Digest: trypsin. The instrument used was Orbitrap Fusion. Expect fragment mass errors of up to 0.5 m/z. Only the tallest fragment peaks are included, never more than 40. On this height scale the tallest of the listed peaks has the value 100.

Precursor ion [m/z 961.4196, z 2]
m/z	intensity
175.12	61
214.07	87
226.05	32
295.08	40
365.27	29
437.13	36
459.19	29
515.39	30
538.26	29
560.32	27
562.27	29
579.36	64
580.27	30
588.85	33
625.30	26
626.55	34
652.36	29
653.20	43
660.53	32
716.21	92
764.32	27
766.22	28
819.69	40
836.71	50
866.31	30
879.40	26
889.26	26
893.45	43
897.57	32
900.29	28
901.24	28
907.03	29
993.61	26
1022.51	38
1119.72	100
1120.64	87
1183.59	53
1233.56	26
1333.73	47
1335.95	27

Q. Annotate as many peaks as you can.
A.
y6	716.21
y5	579.36
y1	175.12
y10	1183.59
b2	295.08
b8	1022.51
y5 isotope	580.27
y5-NH3	562.27
b4	538.26
y8	900.29
b5	625.30

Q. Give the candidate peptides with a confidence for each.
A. FM[Oxidation]NESNPWALHGM[Oxidation]AER, 0.99

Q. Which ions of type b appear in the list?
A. b2, b4, b5 and b8.